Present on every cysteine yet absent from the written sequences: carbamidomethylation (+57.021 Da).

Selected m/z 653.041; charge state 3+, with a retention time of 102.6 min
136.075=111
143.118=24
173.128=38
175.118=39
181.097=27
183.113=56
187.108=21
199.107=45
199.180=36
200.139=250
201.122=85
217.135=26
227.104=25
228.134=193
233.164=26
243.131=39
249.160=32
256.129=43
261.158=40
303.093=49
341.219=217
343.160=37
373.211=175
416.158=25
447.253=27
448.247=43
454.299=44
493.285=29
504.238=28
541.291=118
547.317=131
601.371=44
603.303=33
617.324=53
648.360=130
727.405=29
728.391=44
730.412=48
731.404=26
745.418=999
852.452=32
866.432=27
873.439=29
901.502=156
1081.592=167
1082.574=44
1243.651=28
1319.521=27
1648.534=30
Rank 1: NLILFLGDGLGVPTVTATR
Probability correct: 99%
Matched intensity: 71%; Backbone bonds with an ion: 11 of 18; Residues whose order the peaks leave open: N1-L2, G7-L10, G11-V12, T16-T18
Ion assignments:
internal-TV-CO	173.128
y1	175.118
internal-PT-H2O	181.097
internal-TV-H2O	183.113
internal-PT	199.107
a2	200.139
internal-TV	201.122
b2	228.134
internal-LF-CO	233.164
internal-LF	261.158
b3	341.219
internal-LGDG	343.160
y7++	373.211
y4	448.247
b4	454.299
y5	547.317
b5	601.371
y6	648.360
y7-H2O	727.405
y7-NH3	728.391
y7	745.418
y9	901.502
y13	1243.651

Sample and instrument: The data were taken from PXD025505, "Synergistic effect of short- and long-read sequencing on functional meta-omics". Experimental condition: organism: human gut metagenome; material: feces; clinical group: healthy; extract: protein fraction from sequential DNA/RNA/protein extraction, in-gel tryptic digest. The proteins underwent trypsin digestion. Mass spectrometer: Q Exactive HF.